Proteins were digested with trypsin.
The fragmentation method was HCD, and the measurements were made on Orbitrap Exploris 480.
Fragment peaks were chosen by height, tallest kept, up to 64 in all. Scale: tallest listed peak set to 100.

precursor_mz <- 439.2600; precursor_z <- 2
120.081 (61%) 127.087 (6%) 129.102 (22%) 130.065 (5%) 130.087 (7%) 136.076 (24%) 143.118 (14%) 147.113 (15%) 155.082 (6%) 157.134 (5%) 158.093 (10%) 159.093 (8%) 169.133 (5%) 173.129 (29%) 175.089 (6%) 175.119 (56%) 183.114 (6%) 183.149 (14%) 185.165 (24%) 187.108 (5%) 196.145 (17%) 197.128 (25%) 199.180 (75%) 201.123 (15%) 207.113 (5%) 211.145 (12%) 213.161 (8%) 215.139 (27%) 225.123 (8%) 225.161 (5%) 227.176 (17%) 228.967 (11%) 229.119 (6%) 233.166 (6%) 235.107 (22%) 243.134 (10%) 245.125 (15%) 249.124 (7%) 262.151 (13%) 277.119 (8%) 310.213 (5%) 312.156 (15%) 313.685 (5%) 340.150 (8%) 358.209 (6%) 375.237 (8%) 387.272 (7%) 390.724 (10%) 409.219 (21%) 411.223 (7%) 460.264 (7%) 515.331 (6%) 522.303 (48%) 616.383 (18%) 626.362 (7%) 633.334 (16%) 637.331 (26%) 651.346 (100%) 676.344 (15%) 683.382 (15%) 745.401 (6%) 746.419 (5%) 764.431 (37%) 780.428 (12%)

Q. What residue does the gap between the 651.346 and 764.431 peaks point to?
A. Delta = 113.085; match: leucine or isoleucine (L/I) (residue mass 113.084).

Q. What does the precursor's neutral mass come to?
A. (m/z − 1.00728) × 2 = 876.505 Da.

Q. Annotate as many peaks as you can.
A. 175.119: y1 +R | 262.151: y2 +S | 375.237: y3 +L | 522.303: y4 +F | 651.346: y5 +E | 764.431: y6 +I | 227.176: b2 +II | 158.093: y1-17 | 245.125: y2-17 | 358.209: y3-17 | 633.334: y5-18 | 746.419: y6-18 | 199.180: a2 | 173.129: int. LS-28 | 183.114: int. LS-18 | 201.123: int. LS | 215.139: int. IE-28 | 225.123: int. IE-18 | 243.134: int. IE | 249.124: int. EF-28 | 277.119: int. EF | 120.081: imm. F

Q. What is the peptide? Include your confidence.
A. IIEFLSR
Estimated probability: 99%
Other contenders: n/a

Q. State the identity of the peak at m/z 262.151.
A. The peak at m/z 262.151 is the ion y2, which here means the last 2 residues (SR), charge 1+.

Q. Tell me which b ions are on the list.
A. b2.

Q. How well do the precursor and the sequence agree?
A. Compared with the calculated m/z (439.2607), the error amounts to -1.7 ppm.